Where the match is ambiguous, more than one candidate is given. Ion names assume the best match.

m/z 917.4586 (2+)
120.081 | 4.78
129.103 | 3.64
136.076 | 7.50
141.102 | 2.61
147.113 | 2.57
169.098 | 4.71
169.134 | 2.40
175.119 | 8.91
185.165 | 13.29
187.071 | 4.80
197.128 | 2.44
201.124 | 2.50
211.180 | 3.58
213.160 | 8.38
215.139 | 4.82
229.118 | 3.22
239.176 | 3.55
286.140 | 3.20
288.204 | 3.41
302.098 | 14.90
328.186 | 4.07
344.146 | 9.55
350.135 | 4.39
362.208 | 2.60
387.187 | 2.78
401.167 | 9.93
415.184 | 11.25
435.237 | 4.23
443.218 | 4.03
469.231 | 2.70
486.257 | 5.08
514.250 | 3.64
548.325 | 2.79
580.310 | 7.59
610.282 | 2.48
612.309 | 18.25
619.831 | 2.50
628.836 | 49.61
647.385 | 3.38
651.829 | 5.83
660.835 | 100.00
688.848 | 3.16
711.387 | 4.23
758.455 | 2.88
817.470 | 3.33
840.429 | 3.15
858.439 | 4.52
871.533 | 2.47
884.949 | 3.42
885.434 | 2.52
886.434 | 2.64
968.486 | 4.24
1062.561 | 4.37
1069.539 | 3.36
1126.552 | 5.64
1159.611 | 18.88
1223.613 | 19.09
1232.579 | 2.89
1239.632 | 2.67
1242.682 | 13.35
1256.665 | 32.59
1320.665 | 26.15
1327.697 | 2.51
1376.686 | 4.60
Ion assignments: {"imm. Y": 136.076, "int AP-CO": 141.102, "int AP": 169.098, "y1": 175.119, "a2": 185.165, "int DA": 187.071, "int LD-CO": 201.124, "b2": 213.160, "int LD": 229.118, "y2": 288.204, "int DDA": 302.098, "b3": 328.186, "int LDD": 344.146, "int LDDA": 415.184, "y3": 435.237, "b4": 443.218, "a5": 486.257, "b5": 514.250, "y4": 548.325, "y10-CH4SO++": 580.310, "int PPGTQE": 610.282, "y10++": 612.309, "y11-CH4SO++": 628.836, "y5-CH4SO": 647.385, "y11-H2O++": 651.829, "y11++": 660.835, "y5": 711.387, "y6": 840.429, "y7": 968.486, "y9-CH4SO": 1062.561, "y8": 1069.539, "y9": 1126.552, "y10-CH4SO": 1159.611, "y10": 1223.613, "y11-CH4SO": 1256.665, "y11": 1320.665, "y12-CH4SO": 1327.697}
Peptide call: VLDDAPPGTQEYIM[Oxidation]LR
ID confidence: 99%
Mods: oxidation on M14
Theoretical neutral mass: 1832.8979 Da
Backbone bonds with an ion: 14 of 15
From protein: Isoform 3 of Fibroblast growth factor 13 (FGF13, Q92913-3)
Residues: 17-32
Organism: Homo sapiens
Order not shown by the fragments: V1-L2

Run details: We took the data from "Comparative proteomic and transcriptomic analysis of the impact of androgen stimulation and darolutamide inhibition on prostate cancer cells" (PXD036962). The sample derives from Homo sapiens. Experimental condition: strain: VCaP; material: prostate cancer cell line. Proteolytic enzyme: trypsin. Measured on Q Exactive Plus (HCD).